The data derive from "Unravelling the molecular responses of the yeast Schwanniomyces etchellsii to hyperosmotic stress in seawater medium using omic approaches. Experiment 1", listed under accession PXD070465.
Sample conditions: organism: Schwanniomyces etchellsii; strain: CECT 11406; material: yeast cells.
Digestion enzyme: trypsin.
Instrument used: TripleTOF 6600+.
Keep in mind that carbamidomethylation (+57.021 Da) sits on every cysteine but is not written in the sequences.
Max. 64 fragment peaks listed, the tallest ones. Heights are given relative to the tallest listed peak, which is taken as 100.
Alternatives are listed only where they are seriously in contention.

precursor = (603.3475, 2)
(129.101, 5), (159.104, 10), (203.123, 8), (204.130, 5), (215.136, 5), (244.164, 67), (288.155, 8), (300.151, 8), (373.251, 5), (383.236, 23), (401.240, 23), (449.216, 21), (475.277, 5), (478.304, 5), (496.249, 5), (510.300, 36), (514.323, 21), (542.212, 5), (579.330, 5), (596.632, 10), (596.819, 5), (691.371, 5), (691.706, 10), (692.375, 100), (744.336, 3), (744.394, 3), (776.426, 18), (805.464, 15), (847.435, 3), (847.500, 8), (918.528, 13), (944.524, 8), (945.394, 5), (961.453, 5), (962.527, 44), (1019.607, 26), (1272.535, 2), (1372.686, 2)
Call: SVTLLPVHDPK (99%)
Modifications: none | Calculated mass: 1204.6816 Da | Backbone bonds with an ion: 7 of 10 | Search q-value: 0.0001 | Observed mass: 1204.680 Da | Residues whose order the peaks leave open: S1-V2, P6-V7, P10-K11
Peaks accounted for:
(129.101, 5) "y1-18", (159.104, 10) "?", (203.123, 8) "?", (204.130, 5) "?", (215.136, 5) "?", (244.164, 67) "y2", (288.155, 8) "b3", (300.151, 8) "?", (373.251, 5) "?", (383.236, 23) "b4-18", (401.240, 23) "b4", (449.216, 21) "internal PVHD", (475.277, 5) "?", (478.304, 5) "?", (496.249, 5) "y4", (510.300, 36) "y9(2+)", (514.323, 21) "b5", (542.212, 5) "?", (579.330, 5) "?", (596.632, 10) "?", (596.819, 5) "?", (691.371, 5) "?", (691.706, 10) "?", (692.375, 100) "y6", (744.336, 3) "?", (744.394, 3) "?", (776.426, 18) "?", (805.464, 15) "y7", (847.435, 3) "?", (847.500, 8) "b8", (918.528, 13) "y8", (944.524, 8) "b9-18", (945.394, 5) "?", (961.453, 5) "?", (962.527, 44) "b9", (1019.607, 26) "y9", (1272.535, 2) "?", (1372.686, 2) "?"